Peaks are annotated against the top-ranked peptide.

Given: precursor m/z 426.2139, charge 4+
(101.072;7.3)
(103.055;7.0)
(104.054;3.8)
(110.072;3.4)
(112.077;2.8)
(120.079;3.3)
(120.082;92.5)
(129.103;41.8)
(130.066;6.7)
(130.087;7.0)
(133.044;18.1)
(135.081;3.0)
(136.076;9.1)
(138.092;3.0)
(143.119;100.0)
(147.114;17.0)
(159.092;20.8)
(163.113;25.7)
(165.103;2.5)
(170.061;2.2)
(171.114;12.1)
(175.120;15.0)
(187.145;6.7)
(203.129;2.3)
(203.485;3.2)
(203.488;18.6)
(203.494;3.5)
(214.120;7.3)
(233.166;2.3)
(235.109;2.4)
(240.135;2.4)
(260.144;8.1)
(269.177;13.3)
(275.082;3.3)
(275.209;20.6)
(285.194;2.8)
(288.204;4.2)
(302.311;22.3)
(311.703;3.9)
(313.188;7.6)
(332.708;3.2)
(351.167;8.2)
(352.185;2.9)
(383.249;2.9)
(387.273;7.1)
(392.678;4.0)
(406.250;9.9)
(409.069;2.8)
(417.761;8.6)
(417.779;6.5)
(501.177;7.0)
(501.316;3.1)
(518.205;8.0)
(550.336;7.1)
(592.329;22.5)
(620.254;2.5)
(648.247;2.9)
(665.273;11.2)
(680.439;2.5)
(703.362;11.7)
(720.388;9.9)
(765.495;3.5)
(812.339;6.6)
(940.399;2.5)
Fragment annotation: 147.11 y1 +K; 275.21 y2 +K; 406.25 y3 +M; 592.33 y4 +W; 720.39 y5 +Q; 171.11 b2 +GL; 129.10 y1-H2O; 130.09 y1-NH3; 703.36 y5-NH3; 352.19 y5-NH3 2+; 143.12 a2; 260.14 MK internal; 275.08 C(cam)N internal; 518.21 C(cam)NKD internal; 101.07 imm(Q); 104.05 imm(M); 120.08 imm(F); 133.04 imm(C(cam)); 159.09 imm(W)
Interpretation: GLC(cam)NKDFFQWMKK - 99%
Modifications: carbamidomethylation on C3; Elemental formula: C78H116N20O19S2; Precursor mass error: +5.7 ppm; Order not fixed by the main ion series: G1-L2, C3-F8

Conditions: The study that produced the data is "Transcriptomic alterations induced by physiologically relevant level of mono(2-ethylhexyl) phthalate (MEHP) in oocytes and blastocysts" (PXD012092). Sample origin: Bos taurus. Recorded for this sample: material: in vitro matured oocytes (pool of 200). enzyme=trypsin. Tandem mass spectra were obtained on Q Exactive.